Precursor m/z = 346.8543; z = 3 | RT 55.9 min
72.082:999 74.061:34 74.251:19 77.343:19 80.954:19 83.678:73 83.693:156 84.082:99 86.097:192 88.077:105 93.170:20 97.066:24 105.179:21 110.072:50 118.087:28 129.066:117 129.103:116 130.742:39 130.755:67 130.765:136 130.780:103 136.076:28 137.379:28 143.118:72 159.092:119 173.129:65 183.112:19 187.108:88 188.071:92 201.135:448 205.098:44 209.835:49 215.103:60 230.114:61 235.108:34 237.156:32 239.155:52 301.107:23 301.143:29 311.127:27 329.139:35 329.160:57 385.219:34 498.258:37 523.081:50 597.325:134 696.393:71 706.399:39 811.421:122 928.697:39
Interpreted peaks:
  72.082 immonium V
  597.325 y4
  811.421 y6
  159.092 immonium W
  129.066 b2
  696.393 y5
  110.072 immonium H
  205.098 y1
  498.258 y3
ID: GAVDVVRHW
ID confidence: 0.99
Other possibilities: none
Mass error: +0.4 ppm
Observed mass: 1037.541 Da

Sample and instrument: The sample is from Homo sapiens. The study sought tumor-specific antigens for an anti-leukemia vaccine by deep profiling of MHC class I-presented peptides from primary acute myeloid leukemia samples of 19 patients. Immunopeptidomes were searched against personalized canonical proteomes derived from each patient's RNA sequencing. One patient sample was expanded as a xenograft tumor in immunodeficient mice. Sample conditions: material: leukemic blasts; clinical group: acute myeloid leukemia; extract: MHC class I peptides. Prep note: protease digestion skipped. Spectra were acquired on Q Exactive HF.